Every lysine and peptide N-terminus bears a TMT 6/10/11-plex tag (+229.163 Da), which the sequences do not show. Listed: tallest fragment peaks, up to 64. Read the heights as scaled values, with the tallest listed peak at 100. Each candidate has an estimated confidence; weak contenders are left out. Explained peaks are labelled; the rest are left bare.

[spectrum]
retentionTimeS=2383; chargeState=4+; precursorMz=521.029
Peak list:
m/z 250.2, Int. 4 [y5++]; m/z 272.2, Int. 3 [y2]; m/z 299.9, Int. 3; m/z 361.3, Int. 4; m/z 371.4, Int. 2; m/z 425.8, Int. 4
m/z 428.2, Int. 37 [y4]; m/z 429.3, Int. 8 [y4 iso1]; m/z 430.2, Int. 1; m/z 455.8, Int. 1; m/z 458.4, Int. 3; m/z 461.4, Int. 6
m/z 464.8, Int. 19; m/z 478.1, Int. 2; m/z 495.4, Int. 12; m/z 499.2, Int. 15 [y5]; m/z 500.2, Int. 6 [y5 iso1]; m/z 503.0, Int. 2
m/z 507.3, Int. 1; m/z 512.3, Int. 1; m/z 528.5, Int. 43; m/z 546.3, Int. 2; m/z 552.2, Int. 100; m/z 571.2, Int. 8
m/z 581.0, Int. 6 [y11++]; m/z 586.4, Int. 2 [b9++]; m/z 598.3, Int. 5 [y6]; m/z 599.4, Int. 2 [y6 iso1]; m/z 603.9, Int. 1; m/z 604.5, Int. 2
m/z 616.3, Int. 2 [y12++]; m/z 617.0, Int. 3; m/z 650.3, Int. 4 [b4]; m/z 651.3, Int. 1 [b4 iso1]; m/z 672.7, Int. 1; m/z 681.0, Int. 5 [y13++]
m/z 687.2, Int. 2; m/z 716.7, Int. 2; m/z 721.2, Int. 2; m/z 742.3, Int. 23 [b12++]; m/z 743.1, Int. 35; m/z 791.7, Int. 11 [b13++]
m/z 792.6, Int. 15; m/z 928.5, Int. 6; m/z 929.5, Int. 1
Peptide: TDGFAEAIHSPQVAGVPR (99%)
Mods: only the fixed ones | Calculated mass: 2080.0904 Da | Matched intensity: 32% | Cleavages seen: 9 of 17 | From protein: Nucleoprotein TPR (TPR, P12270) | Organism: Homo sapiens | Neutral mass: 2080.087 Da

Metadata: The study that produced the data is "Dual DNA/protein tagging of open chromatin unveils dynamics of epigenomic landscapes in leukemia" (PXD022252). The sample is from Homo sapiens. The study introduces iDAPT, a combined transposase/peroxidase method that tags DNA and proteins at accessible chromatin, and uses iDAPT-MS to identify proteins bound to open chromatin. It was applied to human leukemia cell lines, including granulocytic differentiation of acute promyelocytic leukemia cells. Conditions are multiplexed by TMT labelling within each run. Sample conditions: material: nuclear lysate; extract: streptavidin enrichment of biotin-tagged chromatin proteins. The peptides result from digestion with trypsin. Acquisition details: instrument LTQ Orbitrap, fragmentation CID. Low-resolution MS/MS; allow 0.5 m/z on fragment masses.